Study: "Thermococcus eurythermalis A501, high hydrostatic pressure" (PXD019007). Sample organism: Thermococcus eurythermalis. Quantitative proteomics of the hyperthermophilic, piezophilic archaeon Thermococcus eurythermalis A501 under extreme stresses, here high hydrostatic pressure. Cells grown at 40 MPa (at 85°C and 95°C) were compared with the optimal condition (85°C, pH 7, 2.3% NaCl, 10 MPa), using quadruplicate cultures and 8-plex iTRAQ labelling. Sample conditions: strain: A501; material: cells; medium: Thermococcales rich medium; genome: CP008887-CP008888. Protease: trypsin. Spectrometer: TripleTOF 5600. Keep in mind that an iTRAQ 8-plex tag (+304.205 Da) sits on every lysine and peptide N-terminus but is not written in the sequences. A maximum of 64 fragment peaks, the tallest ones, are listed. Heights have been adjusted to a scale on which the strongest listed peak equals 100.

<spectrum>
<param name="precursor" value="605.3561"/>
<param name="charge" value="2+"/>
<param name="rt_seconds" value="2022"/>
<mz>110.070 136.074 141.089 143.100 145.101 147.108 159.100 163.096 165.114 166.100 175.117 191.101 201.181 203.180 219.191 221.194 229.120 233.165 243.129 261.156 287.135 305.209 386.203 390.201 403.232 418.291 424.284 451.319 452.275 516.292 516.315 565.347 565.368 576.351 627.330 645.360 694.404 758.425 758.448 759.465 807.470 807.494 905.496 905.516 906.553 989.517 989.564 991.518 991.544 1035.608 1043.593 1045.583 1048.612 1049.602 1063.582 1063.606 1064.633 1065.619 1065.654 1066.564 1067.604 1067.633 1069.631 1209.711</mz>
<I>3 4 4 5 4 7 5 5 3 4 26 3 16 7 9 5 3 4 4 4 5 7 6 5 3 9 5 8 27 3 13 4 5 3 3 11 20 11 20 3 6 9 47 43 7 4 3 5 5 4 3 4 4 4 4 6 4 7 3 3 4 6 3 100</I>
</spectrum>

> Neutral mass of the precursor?
Evaluating 2 × (m/z − 1.00728) gives 1208.698 Da.

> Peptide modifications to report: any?
Negative.

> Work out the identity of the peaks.
175.117 y1, 403.232 y3, 516.315 y4, 645.360 y5, 758.448 y6, 452.275 b1, 565.368 b2, 694.404 b3, 807.494 b4, 906.553 b5, 1035.608 b6, 287.135 y2-NH3, 386.203 y3-NH3, 424.284 a1, 1209.711 prec

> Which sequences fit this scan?
* FIEIVER, 0.99

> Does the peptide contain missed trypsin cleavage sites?
No site was missed.

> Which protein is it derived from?
HTH-type transcriptional regulator (TEU_06265, A0A097QU05), residues 10 to 16.